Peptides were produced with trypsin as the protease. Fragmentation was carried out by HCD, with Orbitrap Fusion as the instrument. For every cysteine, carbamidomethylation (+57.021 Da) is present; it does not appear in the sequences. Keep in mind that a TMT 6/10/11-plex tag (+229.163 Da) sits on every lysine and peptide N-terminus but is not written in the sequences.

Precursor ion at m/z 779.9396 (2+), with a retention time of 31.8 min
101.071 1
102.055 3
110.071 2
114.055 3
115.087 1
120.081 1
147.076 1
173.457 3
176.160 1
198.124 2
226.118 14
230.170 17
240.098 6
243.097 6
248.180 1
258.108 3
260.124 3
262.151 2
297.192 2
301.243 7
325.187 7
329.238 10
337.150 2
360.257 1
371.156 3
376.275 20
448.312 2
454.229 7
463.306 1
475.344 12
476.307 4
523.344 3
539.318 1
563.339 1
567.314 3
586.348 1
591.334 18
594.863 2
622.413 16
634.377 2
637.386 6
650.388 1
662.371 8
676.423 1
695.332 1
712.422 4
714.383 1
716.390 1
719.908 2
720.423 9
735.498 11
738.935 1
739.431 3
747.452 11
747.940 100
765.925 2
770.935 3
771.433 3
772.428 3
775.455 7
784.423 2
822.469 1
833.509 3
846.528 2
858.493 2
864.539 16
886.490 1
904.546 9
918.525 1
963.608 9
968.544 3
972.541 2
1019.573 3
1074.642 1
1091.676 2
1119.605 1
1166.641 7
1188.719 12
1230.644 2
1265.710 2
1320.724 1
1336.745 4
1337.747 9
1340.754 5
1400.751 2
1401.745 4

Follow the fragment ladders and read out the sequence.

The neutral mass is 1557.865 Da for the 2+ precursor at m/z 779.9396.

From the C-terminus, the y series, with water plus one proton (19.018) as its origin:
y1 376.275: +357.257 = K(+229.16)
y2 523.344: +147.069 = F
y3 637.386: +114.042 = N
y4 784.423: +147.037 = M(+15.99)
y6 968.544: +184.121 = perhaps A + L/I (order unknown)
y8 1230.644: +262.100 = perhaps D + F, or M + M (order unknown)
End of the y ladder to MH+: 328.23 = V with the terminal +229.16

b-ion ladder, read starting at the N-terminus, from a single proton (1.007):
b1 329.238: +328.231 = V with the terminal +229.16
b2 476.307: +147.069 = F
b3 591.334: +115.027 = D
b4 662.371: +71.037 = A
b5 775.455: +113.084 = L/I

We match the spectrum to VFDAIM[Oxidation]NFK, calculated mass 1557.863 Da. Telling L from I takes more than these masses.

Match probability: 0.99
Identified fragments:
  747.940 precursor-CH4SO^2
  376.275 y1
  591.334 b3
  230.170 intact tag
  329.238 b1
  720.423 y4-CH4SO
  904.546 y6-CH4SO
  662.371 b4
  301.243 a1
  1166.641 y8-CH4SO
  775.455 b5
  637.386 y3
  476.307 b2
  1019.573 y7-CH4SO
  833.509 y5-CH4SO
  523.344 y2
  771.433 precursor-NH3^2
  770.935 precursor-H2O^2
  968.544 y6
  858.493 b6-CH4SO
  972.541 b7-CH4SO
  784.423 y4
  1230.644 y8
  634.377 a4
  448.312 a2
  1119.605 b8-CH4SO
  563.339 a3
  120.081 Imm-F